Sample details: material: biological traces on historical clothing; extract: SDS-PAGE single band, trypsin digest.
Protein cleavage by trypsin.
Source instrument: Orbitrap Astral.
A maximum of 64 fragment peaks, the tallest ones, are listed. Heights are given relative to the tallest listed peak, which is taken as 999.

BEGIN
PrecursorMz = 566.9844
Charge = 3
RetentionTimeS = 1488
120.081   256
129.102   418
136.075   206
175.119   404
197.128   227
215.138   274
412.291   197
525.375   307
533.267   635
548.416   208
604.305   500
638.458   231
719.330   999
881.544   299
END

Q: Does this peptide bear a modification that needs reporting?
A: No.

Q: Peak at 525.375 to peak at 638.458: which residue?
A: It works out to 113.083, which fits leucine or isoleucine (L/I) (residue mass 113.084).

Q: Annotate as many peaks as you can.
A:
y1: 175.119
b4: 412.291
b5: 525.375
y5: 533.267
y6: 604.305
b6: 638.458
y7: 719.330
b9: 881.544

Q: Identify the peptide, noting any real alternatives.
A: KIAVLLADGVDAGSVDR
Match probability: 99%

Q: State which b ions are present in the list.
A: b4, b5, b6 and b9.